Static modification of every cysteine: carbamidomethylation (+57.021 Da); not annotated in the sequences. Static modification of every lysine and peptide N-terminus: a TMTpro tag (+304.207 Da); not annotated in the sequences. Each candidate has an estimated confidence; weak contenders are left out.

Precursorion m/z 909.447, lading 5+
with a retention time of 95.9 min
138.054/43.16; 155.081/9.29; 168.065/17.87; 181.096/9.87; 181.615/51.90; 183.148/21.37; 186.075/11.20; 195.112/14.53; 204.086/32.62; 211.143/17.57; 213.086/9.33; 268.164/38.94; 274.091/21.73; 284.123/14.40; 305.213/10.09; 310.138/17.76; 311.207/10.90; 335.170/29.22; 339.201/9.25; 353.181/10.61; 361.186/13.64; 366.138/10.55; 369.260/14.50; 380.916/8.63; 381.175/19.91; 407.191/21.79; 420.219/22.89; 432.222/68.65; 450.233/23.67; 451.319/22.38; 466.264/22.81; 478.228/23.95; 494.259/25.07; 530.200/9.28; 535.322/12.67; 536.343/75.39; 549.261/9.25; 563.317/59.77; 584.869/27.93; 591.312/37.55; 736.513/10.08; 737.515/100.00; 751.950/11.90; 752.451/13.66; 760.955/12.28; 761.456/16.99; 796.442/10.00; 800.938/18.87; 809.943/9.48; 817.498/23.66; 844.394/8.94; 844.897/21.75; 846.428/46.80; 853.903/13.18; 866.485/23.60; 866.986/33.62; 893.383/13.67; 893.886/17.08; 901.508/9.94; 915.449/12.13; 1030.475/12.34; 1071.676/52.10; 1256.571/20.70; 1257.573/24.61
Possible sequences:
* KPPGT(ph)PPPSALPLGAPPPDALPPGPT(ph)PEDS(ph)PSLETGSR, probability 85%
* another sequence or form, probability 15%
Elemental formula: C181[13C]14H313N44[15N]4O69P3
Calculated monoisotopic mass: 4542.2023 Da
Share of listed intensity explained: 63%
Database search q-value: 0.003
Protein: Golgi reassembly-stacking protein 1 (GORASP1, Q9BQQ3)
Residues: 212-249
Order not fixed by the main ion series: P2-A10, P12-S30, P31-L33, T35-R38
Peak annotations: 268.164 -> internal PLG; 284.123 -> internal PDA; 305.213 -> tag ion; 310.138 -> internal PPD; 339.201 -> internal PLGA; 353.181 -> internal PPSA; 369.260 -> b1^2+; 381.175 -> internal PPDA; 407.191 -> internal PPPD; 420.219 -> y4; 450.233 -> internal PPPSA; 466.264 -> internal PPSAL; 478.228 -> internal PPPDA; 494.259 -> internal PPDAL; 530.200 -> internal PPGT(ph)P; 536.343 -> b5-H3PO4^2+; 549.261 -> y5; 563.317 -> internal PPPSAL; 584.869 -> b6-H3PO4^2+; 591.312 -> internal PPPDAL; 737.515 -> b1; 760.955 -> b10-H3PO4^2+; 761.456 -> b10-H3PO4^2+ 13C; 800.938 -> b10-H2O^2+; 809.943 -> b10^2+; 817.498 -> b11-H3PO4^2+; 846.428 -> y8; 866.485 -> b11^2+; 866.986 -> b11^2+ 13C; 893.383 -> y17-H3PO4^2+; 893.886 -> y17-H3PO4^2+ 13C; 915.449 -> y9-H3PO4; 1030.475 -> y10-H3PO4; 1071.676 -> b5-H3PO4; 1256.571 -> y12-H3PO4; 1257.573 -> y12-H3PO4 13C

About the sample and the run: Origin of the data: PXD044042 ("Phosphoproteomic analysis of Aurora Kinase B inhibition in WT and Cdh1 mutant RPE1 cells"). The analysed material came from Homo sapiens. Experimental condition: strain: RPE1; material: cells; tmt mix: wild type and Cdh1 mutant, barasertib and untreated. Proteolysis was carried out with trypsin. The peptide ions were fragmented by HCD; the mass spectrometer was Orbitrap Eclipse.